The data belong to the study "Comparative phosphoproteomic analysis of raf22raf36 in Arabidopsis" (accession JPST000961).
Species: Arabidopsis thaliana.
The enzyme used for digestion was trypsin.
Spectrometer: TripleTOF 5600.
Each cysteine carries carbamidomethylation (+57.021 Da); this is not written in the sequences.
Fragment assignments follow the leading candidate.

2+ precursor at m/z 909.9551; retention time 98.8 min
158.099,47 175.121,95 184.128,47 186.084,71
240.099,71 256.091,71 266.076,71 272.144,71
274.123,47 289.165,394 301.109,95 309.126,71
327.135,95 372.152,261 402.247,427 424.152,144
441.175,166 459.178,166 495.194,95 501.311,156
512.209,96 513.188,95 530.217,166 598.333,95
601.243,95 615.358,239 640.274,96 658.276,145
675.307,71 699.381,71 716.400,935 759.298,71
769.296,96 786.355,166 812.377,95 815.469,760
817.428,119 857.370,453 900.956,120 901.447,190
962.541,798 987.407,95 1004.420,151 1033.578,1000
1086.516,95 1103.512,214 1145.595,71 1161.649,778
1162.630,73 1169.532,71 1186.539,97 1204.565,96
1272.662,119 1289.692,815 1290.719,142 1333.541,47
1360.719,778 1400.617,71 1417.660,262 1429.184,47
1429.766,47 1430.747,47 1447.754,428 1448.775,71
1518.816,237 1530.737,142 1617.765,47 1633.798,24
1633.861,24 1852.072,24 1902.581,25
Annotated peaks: 175.121 y(1) +R, 289.165 y(2) +N, 402.247 y(3) +I, 501.311 y(4) +V, 615.358 y(5) +N, 716.400 y(6) +T, 815.469 y(7) +V, 962.541 y(8) +F, 1033.578 y(9) +A, 1161.649 y(10) +Q, 1289.692 y(11) +Q, 1360.719 y(12) +A, 1447.754 y(13) +S, 1518.816 y(14) +A, 1633.798 y(15) +D, 817.428 y(15)++, 186.084 b(2) +NA, 301.109 b(3) +D, 372.152 b(4) +A, 459.178 b(5) +S, 530.217 b(6) +A, 658.276 b(7) +Q, 857.370 b(9) +QA, 1103.512 b(11) +FV, 1204.565 b(12) +T, 1417.660 b(14) +NV, 1530.737 b(15) +I, 598.333 y(5)-NH3, 699.381 y(6)-NH3, 1272.662 y(11)-NH3, 1429.766 y(13)-H2O, 1430.747 y(13)-NH3, 441.175 b(5)-H2O, 512.209 b(6)-H2O, 513.188 b(6)-NH3, 640.274 b(7)-H2O, 769.296 b(8)-NH3, 987.407 b(10)-NH3, 1186.539 b(12)-H2O, 1400.617 b(14)-NH3, 900.956 p-H2O++, 901.447 p-NH3++
Assignment: NADASAQQAFVTNVINR (confidence 99%)
Modified residues: none
Formula: C76H123N25O27
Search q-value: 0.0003
Cleavage: one end was not made by the enzyme
Order not shown by the fragments: N1-A2